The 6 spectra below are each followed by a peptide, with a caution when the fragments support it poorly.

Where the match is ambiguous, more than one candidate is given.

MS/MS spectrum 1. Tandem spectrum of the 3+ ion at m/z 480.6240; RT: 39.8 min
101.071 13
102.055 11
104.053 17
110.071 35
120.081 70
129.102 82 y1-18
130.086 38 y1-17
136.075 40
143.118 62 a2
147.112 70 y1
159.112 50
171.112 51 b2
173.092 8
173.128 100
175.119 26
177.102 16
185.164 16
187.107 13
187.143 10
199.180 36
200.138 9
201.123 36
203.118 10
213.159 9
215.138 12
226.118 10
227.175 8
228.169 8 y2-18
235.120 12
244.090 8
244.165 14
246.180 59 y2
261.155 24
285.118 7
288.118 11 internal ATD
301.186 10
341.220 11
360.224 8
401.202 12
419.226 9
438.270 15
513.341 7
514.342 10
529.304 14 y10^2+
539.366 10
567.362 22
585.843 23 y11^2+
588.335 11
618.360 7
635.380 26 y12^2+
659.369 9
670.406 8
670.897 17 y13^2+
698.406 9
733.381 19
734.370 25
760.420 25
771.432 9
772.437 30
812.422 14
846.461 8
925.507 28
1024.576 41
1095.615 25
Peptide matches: {"VAVLTRPVAATDVK": "90%"}
Modified residues: none
Chemical formula: C64H114N18O19
Calculated mass: 1438.8508 Da
Species: Drosophila melanogaster
Measured neutral mass: 1438.850 Da
Cleavage: one end was not made by the enzyme

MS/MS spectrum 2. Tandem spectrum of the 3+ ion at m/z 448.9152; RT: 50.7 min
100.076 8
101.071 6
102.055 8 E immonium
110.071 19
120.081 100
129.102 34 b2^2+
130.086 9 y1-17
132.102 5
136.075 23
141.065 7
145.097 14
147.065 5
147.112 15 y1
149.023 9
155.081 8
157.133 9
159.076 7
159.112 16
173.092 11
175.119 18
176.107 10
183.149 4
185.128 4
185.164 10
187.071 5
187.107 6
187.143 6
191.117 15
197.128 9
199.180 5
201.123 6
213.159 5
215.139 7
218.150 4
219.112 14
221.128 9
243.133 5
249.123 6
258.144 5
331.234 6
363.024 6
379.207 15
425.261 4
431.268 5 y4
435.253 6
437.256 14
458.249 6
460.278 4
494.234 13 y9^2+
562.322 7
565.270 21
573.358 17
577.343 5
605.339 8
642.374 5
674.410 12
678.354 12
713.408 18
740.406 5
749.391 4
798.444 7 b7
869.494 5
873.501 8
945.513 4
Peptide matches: {"KKVTPDENGNIK at M+2": "30%", "KKVTPDEN(deam)GNIK at M+1": "15%", "GETALPTLHIHR": "10%"}
Measured neutral mass: 1343.724 Da (M+2 peak)

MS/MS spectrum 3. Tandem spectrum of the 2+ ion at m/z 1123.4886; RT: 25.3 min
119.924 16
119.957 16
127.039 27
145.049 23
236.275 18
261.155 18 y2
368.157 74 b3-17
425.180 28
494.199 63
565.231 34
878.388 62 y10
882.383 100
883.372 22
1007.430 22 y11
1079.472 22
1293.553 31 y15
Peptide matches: {"QQQGSAGGN(-nh3)AAGSAAEGSGSGNASNK": "10%", "Q(-nh3)QQGSAGGNAAGSAAEGSGSGNASNK": "10%", "QQ(-nh3)QGSAGGNAAGSAAEGSGSGNASNK": "10%", "QQQ(-nh3)GSAGGNAAGSAAEGSGSGNASNK": "10%"}
Same sequence; the site is what is uncertain.
Measured neutral mass: 2244.963 Da

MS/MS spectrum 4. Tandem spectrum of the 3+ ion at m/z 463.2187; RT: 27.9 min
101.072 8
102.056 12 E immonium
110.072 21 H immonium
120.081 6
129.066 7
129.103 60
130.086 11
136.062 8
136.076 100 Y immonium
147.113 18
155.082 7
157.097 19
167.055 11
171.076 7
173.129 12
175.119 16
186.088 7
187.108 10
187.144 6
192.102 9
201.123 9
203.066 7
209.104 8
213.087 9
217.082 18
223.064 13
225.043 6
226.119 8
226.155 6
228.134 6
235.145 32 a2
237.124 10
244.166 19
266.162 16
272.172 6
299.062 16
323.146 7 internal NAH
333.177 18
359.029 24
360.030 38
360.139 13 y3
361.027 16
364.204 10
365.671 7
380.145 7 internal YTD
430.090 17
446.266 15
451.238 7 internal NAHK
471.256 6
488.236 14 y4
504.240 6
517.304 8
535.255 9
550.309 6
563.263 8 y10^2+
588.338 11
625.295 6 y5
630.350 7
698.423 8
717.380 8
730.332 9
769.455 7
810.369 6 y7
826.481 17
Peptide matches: {"VYTDVNAHKPDE": "65%"}
Measured neutral mass: 1386.634 Da

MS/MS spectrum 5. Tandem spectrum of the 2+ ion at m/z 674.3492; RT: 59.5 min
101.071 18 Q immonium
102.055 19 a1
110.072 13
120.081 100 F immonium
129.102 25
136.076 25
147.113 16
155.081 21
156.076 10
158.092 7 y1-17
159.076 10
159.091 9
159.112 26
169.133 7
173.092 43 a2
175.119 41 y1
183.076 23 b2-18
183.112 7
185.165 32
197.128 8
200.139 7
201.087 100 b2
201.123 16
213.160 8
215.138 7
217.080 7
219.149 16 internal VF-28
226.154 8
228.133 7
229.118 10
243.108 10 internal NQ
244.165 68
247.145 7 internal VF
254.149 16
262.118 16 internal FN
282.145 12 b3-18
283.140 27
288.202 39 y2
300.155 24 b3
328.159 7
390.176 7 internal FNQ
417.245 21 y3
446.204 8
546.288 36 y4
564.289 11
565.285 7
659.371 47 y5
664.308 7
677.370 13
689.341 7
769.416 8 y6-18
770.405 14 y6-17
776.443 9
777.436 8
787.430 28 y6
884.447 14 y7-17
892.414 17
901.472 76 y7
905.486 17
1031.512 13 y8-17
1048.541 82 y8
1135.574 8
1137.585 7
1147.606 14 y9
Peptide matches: {"EAVFNQLEEIR": "99%"}
Modified residues: none
Chemical formula: C59H94N16O20
Calculated mass: 1346.6830 Da
Measured neutral mass: 1346.684 Da
Cleavage: one end was not made by the enzyme

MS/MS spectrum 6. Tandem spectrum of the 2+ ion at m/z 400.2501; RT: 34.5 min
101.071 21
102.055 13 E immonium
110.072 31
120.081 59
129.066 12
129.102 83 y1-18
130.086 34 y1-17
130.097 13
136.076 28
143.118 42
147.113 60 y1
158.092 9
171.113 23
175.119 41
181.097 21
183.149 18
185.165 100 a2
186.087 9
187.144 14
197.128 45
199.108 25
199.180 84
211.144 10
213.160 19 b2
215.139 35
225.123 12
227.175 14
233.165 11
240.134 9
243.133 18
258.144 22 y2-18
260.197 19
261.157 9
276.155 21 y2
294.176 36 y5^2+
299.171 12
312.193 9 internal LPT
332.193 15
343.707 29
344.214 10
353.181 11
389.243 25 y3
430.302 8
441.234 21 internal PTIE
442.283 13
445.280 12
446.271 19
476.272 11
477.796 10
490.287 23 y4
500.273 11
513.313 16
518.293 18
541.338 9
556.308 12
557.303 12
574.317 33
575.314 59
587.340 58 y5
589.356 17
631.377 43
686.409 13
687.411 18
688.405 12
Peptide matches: {"VLPTIEK": "95%"}
Modified residues: none
Chemical formula: C37H66N8O11
Calculated mass: 798.4851 Da
Measured neutral mass: 798.486 Da
Cleavage: one end was not made by the enzyme

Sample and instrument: Species sampled: Drosophila melanogaster. The digesting enzyme was trypsin. Spectra from Q Exactive, fragmentation method HCD.